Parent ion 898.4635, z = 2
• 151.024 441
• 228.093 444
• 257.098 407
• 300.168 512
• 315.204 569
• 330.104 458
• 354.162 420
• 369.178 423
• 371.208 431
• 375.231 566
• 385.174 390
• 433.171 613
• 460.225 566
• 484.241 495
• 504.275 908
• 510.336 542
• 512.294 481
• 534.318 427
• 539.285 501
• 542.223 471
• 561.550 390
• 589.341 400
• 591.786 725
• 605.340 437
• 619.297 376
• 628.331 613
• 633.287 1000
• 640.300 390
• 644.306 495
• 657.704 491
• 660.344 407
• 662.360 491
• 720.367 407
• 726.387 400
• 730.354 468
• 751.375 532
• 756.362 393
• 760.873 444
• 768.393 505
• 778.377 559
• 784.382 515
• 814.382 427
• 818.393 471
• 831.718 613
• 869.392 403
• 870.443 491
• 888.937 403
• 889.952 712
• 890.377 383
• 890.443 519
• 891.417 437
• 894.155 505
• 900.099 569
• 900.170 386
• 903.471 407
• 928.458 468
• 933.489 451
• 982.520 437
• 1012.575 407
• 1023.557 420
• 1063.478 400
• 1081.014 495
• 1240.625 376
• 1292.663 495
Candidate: unidentified

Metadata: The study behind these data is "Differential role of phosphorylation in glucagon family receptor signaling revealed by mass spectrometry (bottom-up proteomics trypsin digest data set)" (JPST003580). The biological material was derived from Homo sapiens. Conditions of this sample: strain: FreeStyle 293-F; material: cells; treatment: glucagon (1-29); dose: 1 µM; time: 10 min. Digest: trypsin.